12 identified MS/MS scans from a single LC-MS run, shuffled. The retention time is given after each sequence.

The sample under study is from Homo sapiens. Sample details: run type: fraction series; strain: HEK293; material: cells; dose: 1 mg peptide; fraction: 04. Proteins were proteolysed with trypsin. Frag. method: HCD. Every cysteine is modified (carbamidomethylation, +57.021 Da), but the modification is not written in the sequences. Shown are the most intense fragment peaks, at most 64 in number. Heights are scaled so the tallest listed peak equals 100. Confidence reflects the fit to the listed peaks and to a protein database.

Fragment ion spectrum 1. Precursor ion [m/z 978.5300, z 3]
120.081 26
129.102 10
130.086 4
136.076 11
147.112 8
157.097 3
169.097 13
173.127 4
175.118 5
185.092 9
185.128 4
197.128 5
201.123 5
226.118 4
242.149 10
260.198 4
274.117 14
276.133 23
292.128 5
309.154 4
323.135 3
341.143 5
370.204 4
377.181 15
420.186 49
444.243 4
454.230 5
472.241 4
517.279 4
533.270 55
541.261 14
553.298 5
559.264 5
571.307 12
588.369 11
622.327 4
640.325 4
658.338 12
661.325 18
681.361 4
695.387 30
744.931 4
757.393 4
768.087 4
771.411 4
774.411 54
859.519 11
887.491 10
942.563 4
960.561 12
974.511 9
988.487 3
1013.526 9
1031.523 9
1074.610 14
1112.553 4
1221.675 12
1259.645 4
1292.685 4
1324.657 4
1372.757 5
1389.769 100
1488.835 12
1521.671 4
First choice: [Carbamyl]-TFQLQLLSPSSSIVPAFNTGTITQVIK
Certainty: 99%
Lower-ranked matches: none in contention
Ion assignments: 120.081: imm F, 129.102: y1-18, 130.086: y1-17, 147.112: y1, 157.097: internal SP-28, 169.097: internal PA, 173.127: internal LS-28, 185.092: internal SP, 197.128: internal VP, 201.123: internal LS, 242.149: internal QL, 260.198: y2, 274.117: b2-18, 276.133: internal FQ, 292.128: b2, 370.204: internal QLQ, 420.186: b3, 444.243: internal TITQ, 472.241: internal PSSSI, 533.270: b4, 571.307: internal PSSSIV, 588.369: y5, 661.325: b5, 695.387: y13^2+, 774.411: b6, 859.519: y8, 887.491: b7, 942.563: y9-18, 960.561: y9, 1074.610: y10, 1221.675: y11, 1389.769: y13, 1488.835: y14
Recorded at 187.6 min

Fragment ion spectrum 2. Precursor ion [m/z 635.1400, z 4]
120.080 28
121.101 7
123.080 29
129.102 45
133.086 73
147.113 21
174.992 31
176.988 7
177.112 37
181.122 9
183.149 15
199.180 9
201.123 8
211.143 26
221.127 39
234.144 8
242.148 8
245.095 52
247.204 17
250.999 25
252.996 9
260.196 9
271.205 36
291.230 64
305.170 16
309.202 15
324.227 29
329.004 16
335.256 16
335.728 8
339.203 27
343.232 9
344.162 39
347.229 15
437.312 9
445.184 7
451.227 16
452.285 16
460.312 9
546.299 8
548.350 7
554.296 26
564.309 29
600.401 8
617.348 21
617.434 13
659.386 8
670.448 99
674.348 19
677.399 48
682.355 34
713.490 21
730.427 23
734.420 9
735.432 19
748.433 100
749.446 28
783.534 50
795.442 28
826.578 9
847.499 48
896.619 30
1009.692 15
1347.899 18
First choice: EHLALLAVPM[Oxidation]VPLQIILPLIISK
Certainty: 98%
Lower-ranked matches: none in contention
Ion assignments: 129.102: y1-18, 147.113: y1, 234.144: y2, 324.227: internal ILP, 335.728: y6^2+, 339.203: b6^2+, 344.162: internal VPM[Oxidation], 347.229: y3, 437.312: internal IILP, 451.227: b4, 452.285: internal PLQI, 460.312: y4, 546.299: b10^2+, 554.296: internal PM[Oxidation]VPL, 564.309: b5, 659.386: b6-18, 670.448: y6, 677.399: b6, 682.355: internal PM[Oxidation]VPLQ, 730.427: b7-18, 748.433: b7, 783.534: y7, 847.499: b8, 896.619: y8, 1009.692: y9, 1347.899: y12
Recorded at 196.2 min

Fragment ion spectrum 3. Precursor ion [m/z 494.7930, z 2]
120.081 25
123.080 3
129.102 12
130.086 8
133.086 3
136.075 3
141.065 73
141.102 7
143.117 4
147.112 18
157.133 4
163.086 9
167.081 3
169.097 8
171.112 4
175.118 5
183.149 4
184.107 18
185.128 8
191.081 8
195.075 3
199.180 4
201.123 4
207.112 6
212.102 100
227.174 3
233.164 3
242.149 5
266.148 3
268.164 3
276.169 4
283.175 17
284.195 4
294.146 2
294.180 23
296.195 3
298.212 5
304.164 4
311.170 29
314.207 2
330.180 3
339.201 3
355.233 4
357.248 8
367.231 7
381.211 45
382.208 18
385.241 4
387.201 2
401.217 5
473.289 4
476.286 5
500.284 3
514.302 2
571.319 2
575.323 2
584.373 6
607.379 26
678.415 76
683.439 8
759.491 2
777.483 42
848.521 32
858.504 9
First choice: [Carbamyl]-PAVAILSFK
Certainty: 99%
Lower-ranked matches: none in contention
Ion assignments: 120.081: imm F, 129.102: y1-18, 130.086: y1-17, 141.065: b1, 143.117: internal AV-28, 147.112: y1, 157.133: internal AI-28, 171.112: internal AV, 184.107: a2, 185.128: internal AI, 199.180: internal IL-28, 201.123: internal LS, 212.102: b2, 227.174: internal IL, 242.149: internal AVA, 276.169: y2-18, 283.175: a3, 284.195: internal VAI, 294.180: y2, 296.195: internal ILS-18, 298.212: internal AIL, 311.170: b3, 314.207: internal ILS, 355.233: internal AVAI, 381.211: y3, 382.208: b4, 385.241: internal AILS, 476.286: y4-18, 607.379: y5, 678.415: y6, 777.483: y7, 848.521: y8
Recorded at 123.4 min

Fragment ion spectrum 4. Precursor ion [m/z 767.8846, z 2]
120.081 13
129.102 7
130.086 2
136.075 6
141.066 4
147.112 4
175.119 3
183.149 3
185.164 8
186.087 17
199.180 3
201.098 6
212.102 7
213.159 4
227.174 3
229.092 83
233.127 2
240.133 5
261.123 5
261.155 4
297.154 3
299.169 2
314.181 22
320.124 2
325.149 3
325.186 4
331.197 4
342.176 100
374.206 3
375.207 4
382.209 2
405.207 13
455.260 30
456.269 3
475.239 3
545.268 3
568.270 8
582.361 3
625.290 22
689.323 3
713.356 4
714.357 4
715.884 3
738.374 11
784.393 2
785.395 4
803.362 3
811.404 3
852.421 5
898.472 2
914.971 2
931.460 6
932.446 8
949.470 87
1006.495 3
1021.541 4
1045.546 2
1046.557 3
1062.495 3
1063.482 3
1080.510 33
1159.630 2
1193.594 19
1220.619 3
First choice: [Carbamyl]-GQILMPNIGYGSNK
Certainty: 99%
Lower-ranked matches: none in contention
Ion assignments: 129.102: y1-18, 130.086: y1-17, 136.075: imm Y, 147.112: y1, 199.180: internal IL-28, 201.098: a2, 212.102: internal PN, 227.174: internal IL, 229.092: b2, 261.155: y2, 314.181: a3, 325.149: b3-17, 325.186: internal PNI, 342.176: b3, 382.209: internal PNIG, 405.207: y4, 455.260: b4, 475.239: y9^2+, 545.268: internal PNIGY, 568.270: y5, 625.290: y6, 738.374: y7, 852.421: y8, 931.460: y9-18, 932.446: y9-17, 949.470: y9, 1062.495: y10-18, 1063.482: y10-17, 1080.510: y10, 1193.594: y11
Recorded at 81.6 min

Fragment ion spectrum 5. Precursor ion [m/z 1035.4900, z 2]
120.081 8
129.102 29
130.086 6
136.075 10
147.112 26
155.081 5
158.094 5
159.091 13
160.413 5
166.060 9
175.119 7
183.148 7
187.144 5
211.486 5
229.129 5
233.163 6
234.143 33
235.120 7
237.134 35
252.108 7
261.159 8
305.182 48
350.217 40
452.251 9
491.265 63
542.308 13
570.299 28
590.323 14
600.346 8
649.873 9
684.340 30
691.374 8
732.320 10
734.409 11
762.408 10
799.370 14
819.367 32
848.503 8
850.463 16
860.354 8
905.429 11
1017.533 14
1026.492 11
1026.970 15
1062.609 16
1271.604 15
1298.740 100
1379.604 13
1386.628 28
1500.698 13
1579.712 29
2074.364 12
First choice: LFTAHNN[Deamidated]MTNYATVWASK
Certainty: 99%
Lower-ranked matches: none in contention
Ion assignments: 120.081: imm F, 129.102: y1-18, 130.086: y1-17, 136.075: imm Y, 147.112: y1, 159.091: imm W, 233.163: a2, 234.143: y2, 252.108: internal HN, 261.159: b2, 305.182: y3, 491.265: y4, 542.308: a5, 570.299: b5, 590.323: y5, 684.340: b6, 691.374: y6, 732.320: b13-17^2+, 762.408: y7, 799.370: b7, 819.367: y14^2+, 1026.492: p-18^2+, 1026.970: p-17^2+, 1271.604: y11, 1379.604: b12, 1386.628: y12, 1500.698: y13, 1579.712: b14
Recorded at 72.1 min

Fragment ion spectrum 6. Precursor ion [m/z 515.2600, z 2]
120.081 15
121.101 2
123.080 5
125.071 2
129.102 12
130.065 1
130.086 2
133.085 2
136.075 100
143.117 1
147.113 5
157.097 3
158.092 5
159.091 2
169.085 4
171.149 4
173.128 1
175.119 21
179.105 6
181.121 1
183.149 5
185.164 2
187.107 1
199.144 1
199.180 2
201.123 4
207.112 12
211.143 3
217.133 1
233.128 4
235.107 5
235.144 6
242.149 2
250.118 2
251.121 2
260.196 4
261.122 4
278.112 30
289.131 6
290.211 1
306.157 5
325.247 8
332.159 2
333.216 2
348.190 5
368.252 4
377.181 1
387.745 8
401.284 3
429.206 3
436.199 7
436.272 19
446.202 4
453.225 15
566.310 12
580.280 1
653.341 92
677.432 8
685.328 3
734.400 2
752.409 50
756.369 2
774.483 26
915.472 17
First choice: [Carbamyl]-AYVSLFMR
Certainty: 99%
Lower-ranked matches: none in contention
Ion assignments: 120.081: imm F, 136.075: imm Y, 158.092: y1-17, 173.128: internal SL-28, 175.119: y1, 187.107: internal VS, 201.123: internal SL, 250.118: a2, 278.112: b2, 289.131: y2-17, 306.157: y2, 348.190: internal SLF, 377.181: b3, 436.199: y3-17, 446.202: b4-18, 453.225: y3, 566.310: y4, 653.341: y5, 734.400: y6-18, 752.409: y6, 915.472: y7
Recorded at 120.5 min

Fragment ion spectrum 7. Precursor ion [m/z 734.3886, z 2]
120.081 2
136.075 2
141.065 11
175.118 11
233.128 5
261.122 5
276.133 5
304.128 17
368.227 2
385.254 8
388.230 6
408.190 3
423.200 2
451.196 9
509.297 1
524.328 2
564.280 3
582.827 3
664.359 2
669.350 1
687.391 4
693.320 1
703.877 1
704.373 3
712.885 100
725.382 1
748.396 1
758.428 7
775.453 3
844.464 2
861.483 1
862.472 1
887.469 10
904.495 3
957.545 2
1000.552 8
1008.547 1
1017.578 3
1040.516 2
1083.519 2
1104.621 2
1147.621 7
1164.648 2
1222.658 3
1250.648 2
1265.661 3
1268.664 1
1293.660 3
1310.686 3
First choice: [Carbamyl]-PYFLEAYRPIR
Certainty: 99%
Lower-ranked matches: none in contention
Ion assignments: 120.081: imm F, 136.075: imm Y, 141.065: b1, 175.118: y1, 276.133: a2, 304.128: b2, 368.227: y3-17, 385.254: y3, 388.230: y6^2+, 423.200: a3, 451.196: b3, 509.297: y8^2+, 524.328: y4-17, 564.280: b4, 582.827: y9^2+, 664.359: y10^2+, 687.391: y5-17, 693.320: b5, 725.382: p-18^2+, 758.428: y6-17, 775.453: y6, 887.469: y7-17, 904.495: y7, 1000.552: y8-17, 1017.578: y8, 1083.519: b8, 1147.621: y9-17, 1164.648: y9, 1265.661: a10, 1293.660: b10, 1310.686: y10-17
Recorded at 95.1 min

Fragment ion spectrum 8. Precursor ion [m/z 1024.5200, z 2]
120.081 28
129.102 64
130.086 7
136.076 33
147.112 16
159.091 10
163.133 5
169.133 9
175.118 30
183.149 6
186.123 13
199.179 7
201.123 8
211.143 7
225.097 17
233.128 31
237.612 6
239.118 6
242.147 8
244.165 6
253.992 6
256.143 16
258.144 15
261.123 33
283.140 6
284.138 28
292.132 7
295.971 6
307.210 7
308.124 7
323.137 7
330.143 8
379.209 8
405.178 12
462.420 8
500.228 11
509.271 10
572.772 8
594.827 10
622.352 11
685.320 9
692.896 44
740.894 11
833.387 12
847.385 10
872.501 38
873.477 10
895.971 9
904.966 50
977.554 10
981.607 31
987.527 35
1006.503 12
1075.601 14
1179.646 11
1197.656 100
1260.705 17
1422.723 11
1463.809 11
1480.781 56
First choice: YGSPYPWPLN[Deamidated]HILAYQK
Certainty: 90%
Lower-ranked matches: none in contention
Ion assignments: 129.102: y1-18, 130.086: y1-17, 136.076: imm Y, 147.112: y1, 159.091: imm W, 258.144: y2-17, 308.124: b3, 405.178: b4, 509.271: y4, 622.352: y5, 740.894: y12^2+, 872.501: y7, 987.527: y8, 1197.656: y10, 1480.781: y12
Recorded at 89.5 min

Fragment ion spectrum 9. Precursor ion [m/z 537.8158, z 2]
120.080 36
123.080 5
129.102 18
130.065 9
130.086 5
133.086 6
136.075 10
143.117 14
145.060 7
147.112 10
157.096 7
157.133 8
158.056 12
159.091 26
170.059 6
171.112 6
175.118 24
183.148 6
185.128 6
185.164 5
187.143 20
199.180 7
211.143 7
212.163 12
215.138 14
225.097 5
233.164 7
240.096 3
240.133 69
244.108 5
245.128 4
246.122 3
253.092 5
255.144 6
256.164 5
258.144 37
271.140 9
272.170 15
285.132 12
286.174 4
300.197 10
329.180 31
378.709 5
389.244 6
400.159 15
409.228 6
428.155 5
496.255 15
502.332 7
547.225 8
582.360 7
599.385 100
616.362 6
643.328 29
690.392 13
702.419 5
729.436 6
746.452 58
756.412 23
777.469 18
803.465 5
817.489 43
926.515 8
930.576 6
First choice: [Carbamyl]-TLAFPLTIR
Certainty: 99%
Lower-ranked matches: none in contention
Ion assignments: 120.080: imm F, 145.060: b1, 157.133: internal LA-28, 175.118: y1, 183.148: internal PL-28, 185.128: internal LA, 187.143: internal LT-28, 211.143: internal PL, 215.138: internal LT, 240.133: b2-18, 245.128: internal FP, 258.144: b2, 300.197: y5^2+, 329.180: b3, 502.332: y4, 582.360: y5-17, 599.385: y5, 746.452: y6, 817.489: y7, 930.576: y8
Recorded at 116.5 min

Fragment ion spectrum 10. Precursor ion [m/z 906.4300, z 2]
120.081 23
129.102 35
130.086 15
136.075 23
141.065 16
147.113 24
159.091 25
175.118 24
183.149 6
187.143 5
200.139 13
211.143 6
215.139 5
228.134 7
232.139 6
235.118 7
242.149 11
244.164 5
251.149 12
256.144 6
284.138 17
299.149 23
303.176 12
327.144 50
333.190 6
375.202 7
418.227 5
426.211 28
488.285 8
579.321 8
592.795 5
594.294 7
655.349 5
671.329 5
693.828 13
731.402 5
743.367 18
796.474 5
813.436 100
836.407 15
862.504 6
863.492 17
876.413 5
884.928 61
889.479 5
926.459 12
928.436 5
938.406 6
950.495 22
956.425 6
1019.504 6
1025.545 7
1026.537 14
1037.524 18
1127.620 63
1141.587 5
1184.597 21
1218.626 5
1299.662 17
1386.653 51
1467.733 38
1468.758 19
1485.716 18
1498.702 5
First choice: [Carbamyl]-PWVSDFSHPHYLAGR
Certainty: 99%
Lower-ranked matches: none in contention
Ion assignments: 120.081: imm F, 136.075: imm Y, 141.065: b1, 159.091: imm W, 175.118: y1, 232.139: y2, 235.118: internal HP, 242.149: internal LAG, 299.149: a2, 303.176: y3, 327.144: b2, 426.211: b3, 579.321: y5, 592.795: y10^2+, 693.828: y12^2+, 743.367: y13^2+, 813.436: y7, 836.407: y14^2+, 950.495: y8, 1019.504: y9-18, 1037.524: y9, 1184.597: y10, 1386.653: y12, 1485.716: y13
Recorded at 75.6 min

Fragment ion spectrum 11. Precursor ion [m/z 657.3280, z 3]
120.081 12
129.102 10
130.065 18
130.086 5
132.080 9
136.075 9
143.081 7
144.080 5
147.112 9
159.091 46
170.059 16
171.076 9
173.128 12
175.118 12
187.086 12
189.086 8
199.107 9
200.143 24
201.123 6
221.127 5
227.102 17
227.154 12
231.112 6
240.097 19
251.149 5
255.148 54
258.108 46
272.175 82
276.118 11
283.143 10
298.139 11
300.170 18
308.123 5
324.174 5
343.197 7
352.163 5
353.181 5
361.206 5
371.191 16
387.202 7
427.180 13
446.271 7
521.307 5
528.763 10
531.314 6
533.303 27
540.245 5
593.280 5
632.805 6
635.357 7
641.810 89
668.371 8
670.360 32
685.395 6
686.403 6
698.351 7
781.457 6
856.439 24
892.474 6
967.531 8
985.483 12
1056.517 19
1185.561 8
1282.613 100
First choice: WLSTSIPEAQ[Deamidated]WHSSLAR
Certainty: 99%
Lower-ranked matches: none in contention
Ion assignments: 159.091: imm W, 171.076: internal ST-18, 173.128: internal LS-28, 175.118: y1, 189.086: internal ST, 199.107: internal PE-28, 201.123: internal LS, 227.102: internal PE, 258.108: internal STS-18, 272.175: a2, 276.118: internal STS, 298.139: internal PEA, 300.170: b2, 387.202: b3, 427.180: internal PEAQ[Deamidated], 446.271: y4, 528.763: y9^2+, 533.303: y5, 593.280: y10^2+, 632.805: y11-18^2+, 641.810: y11^2+, 670.360: y6, 698.351: y12^2+, 856.439: y7, 985.483: p^2+, 1056.517: y9, 1185.561: y10, 1282.613: y11
Recorded at 68.4 min

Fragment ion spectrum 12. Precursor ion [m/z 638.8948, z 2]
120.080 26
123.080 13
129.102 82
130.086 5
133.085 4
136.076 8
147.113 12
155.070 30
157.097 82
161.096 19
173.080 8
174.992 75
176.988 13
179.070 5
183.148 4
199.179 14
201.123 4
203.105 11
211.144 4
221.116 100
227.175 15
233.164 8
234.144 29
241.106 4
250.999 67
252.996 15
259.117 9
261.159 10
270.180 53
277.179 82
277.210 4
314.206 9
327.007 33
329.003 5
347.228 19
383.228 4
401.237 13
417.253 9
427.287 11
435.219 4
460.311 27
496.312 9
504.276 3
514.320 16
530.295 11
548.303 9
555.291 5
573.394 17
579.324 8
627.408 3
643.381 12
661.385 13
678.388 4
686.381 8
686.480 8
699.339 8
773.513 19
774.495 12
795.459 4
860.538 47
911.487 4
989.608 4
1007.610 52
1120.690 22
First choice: [Carbamyl]-ILFSSLILISK
Certainty: 99%
Lower-ranked matches: none in contention
Ion assignments: 120.080: imm F, 129.102: a1, 130.086: y1-17, 147.113: y1, 157.097: b1, 199.179: internal LI-28, 201.123: internal SL, 227.175: internal LI, 233.164: internal LF-28, 234.144: y2, 261.159: internal LF, 270.180: b2, 314.206: internal SLI, 347.228: y3, 401.237: internal SSLI, 417.253: b3, 427.287: internal SLIL, 435.219: internal LFSS, 460.311: y4, 504.276: b4, 573.394: y5, 686.381: b6-18, 686.480: y6, 773.513: y7, 860.538: y8, 989.608: y9-18, 1007.610: y9, 1120.690: y10
Recorded at 200.5 min